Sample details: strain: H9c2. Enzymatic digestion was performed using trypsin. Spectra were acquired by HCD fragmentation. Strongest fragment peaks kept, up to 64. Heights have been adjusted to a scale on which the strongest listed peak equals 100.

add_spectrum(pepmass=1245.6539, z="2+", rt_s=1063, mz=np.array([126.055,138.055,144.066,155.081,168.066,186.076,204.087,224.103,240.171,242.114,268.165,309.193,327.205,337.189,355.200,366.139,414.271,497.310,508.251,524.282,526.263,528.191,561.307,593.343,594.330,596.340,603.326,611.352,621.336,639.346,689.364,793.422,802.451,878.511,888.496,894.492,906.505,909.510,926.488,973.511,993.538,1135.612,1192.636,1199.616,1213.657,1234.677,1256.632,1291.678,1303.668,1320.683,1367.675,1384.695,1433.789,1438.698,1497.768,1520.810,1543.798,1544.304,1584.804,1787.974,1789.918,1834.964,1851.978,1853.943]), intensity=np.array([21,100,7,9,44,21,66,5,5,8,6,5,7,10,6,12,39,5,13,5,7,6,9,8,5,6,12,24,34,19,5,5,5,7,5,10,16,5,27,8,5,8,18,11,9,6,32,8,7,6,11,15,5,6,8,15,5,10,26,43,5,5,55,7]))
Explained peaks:
* 155.081 = b2
* 224.103 = b3-H2O
* 242.114 = b3
* 268.165 = int GLP
* 327.205 = a4
* 337.189 = b4-H2O
* 355.200 = b4
* 414.271 = y4
* 497.310 = y5-CH4SO
* 508.251 = b7-H2O
* 526.263 = b7
* 561.307 = y5
* 596.340 = int PGISIQ
* 611.352 = a8
* 621.336 = b8-H2O
* 639.346 = b8
* 689.364 = y6
* 793.422 = b10
* 802.451 = y7
* 878.511 = a11
* 888.496 = b11-H2O
* 894.492 = y18-CH4SO++
* 906.505 = b11
* 909.510 = y9-CH4SO
* 926.488 = y18++
* 973.511 = y9
* 993.538 = b12
* 1135.612 = y11-CH4SO
* 1192.636 = y12-CH4SO
* 1199.616 = y11
* 1213.657 = precursor-CH4SO++
* 1234.677 = b14
* 1256.632 = y12
* 1320.683 = y13-CH4SO
* 1367.675 = y13-NH3
* 1384.695 = y13
* 1497.768 = y14
* 1520.810 = y15-CH4SO
* 1584.804 = y15
* 1787.974 = y18-CH4SO
* 1851.978 = y18
Plausible peptides:
- GPSIGGGLPGISIQGPEGNLQM(ox)PGIK: 99%
Mass error: -0.6 ppm | Share of listed intensity explained: 60% | Bond coverage: 16 of 25 | Precursor neutral mass: 2489.293 Da | Order taken from the database: G1-P2, P9-G10, P16-E17, G18-N19, P23-K26